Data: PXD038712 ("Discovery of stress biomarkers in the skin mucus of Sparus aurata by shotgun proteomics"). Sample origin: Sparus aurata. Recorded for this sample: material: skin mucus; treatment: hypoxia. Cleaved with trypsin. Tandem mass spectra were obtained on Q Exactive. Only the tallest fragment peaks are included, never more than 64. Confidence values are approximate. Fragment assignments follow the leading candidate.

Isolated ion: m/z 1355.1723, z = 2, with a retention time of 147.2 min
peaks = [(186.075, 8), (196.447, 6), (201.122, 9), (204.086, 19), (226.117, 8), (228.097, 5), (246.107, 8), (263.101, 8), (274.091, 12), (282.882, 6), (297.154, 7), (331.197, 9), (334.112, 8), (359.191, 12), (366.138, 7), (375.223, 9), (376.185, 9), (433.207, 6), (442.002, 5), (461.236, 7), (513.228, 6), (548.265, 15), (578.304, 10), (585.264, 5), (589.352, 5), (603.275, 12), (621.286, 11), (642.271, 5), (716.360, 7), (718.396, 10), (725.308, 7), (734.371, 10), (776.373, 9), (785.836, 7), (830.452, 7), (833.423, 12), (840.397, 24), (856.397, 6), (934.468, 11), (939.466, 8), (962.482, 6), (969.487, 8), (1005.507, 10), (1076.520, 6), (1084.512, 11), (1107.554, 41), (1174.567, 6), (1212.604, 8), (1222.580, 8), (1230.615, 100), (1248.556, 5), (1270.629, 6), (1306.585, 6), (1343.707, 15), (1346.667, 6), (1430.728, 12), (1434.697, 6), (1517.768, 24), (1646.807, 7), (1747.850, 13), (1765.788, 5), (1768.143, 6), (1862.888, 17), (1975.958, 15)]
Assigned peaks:
- int(SL), 201.122
- int(PQ), 226.117
- b3-18, 228.097
- b3, 246.107
- int(FD), 263.101
- int(PQA), 297.154
- a4, 331.197
- b4, 359.191
- y3, 375.223
- int(IFD), 376.185
- int(GIFD), 433.207
- int(PQATD), 513.228
- y5, 589.352
- b6-18, 603.275
- b6, 621.286
- int(PQATDE), 642.271
- b7-18, 716.360
- y6, 718.396
- b7, 734.371
- y7, 833.423
- y8, 934.468
- b9, 962.482
- y9, 1005.507
- b11-18, 1174.567
- y11-18, 1212.604
- y11, 1230.615
- y12, 1343.707
- precursor-17^2, 1346.667
- y13, 1430.728
- y14, 1517.768
- y15, 1646.807
- y16, 1747.850
- y17, 1862.888
- y18, 1975.958
Interpretation: STGIFDLLDTESSLPQATDETLLDK (99%)
Modifications: none
Chemical formula: C117H189N27O46
Bonds covered: 17 of 24
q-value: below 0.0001
Protein's organism: Sparus aurata
Order taken from the database: S1-G3, F5-D6, P15-Q16, T21-L22, L23-K25